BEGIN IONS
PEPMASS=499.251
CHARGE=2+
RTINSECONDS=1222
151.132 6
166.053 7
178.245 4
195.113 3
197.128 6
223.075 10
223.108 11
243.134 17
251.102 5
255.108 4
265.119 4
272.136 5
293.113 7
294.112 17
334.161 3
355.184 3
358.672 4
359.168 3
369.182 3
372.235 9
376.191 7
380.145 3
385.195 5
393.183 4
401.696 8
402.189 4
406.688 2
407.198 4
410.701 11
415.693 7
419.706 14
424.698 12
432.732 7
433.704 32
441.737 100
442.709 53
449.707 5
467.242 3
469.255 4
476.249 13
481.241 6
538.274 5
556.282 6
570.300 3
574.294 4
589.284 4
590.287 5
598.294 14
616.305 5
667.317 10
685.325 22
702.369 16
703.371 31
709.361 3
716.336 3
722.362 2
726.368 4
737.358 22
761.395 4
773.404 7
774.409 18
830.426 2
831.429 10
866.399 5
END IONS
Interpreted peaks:
mz,ion
726.368,y6
441.737,y7(2+) +R
272.136,b2 +DR
359.168,b3 +S
574.294,b5 +KS
737.358,b6 +Y
369.182,b6(2+)
866.399,b7 +E
433.704,b7(2+)
243.134,y2-H2O
432.732,y7-H2O(2+)
255.108,b2-NH3
469.255,b4-H2O
556.282,b5-H2O
424.698,b7-H2O(2+)
709.361,a6
372.235,int. RSK
380.145,int. SYE
Peptide: DRSKSYEL (prob. 99%)
Modified residues: none
Formula: C42H68N12O16
Monoisotopic mass: 996.4876 Da
Cleavages seen: 6 of 7
Protein: Inositol-tetrakisphosphate 1-kinase (ITPK1, Q13572)
Protein positions: 105-112
Species: Homo sapiens
Residues the ladder does not order: K4-S5
Probable second peptide in the scan: HHSNLIAGM[+15.9949], 2+, precursor 498.24. Ions: y1 166.053, y2 223.075, y3 294.112, y4 407.198, b5 589.284, b6 702.369, b7 773.404, b8 830.426

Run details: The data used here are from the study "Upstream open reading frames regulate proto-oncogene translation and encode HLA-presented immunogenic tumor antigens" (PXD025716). Sample source (organism): Homo sapiens. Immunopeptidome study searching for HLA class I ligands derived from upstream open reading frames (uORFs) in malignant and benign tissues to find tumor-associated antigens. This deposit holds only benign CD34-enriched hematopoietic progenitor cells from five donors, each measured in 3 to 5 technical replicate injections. Conditions of this sample: material: CD34-enriched hematopoietic progenitor cells from mobilized blood; clinical group: benign (no hematological malignancy); extract: HLA class I peptides (W6/32 immunoaffinity); method: nano-LC-MS/MS, Orbitrap Fusion Lumos, CID, positive. Digestion: none; peptides measured without protease treatment. Peptide fragmentation: CID.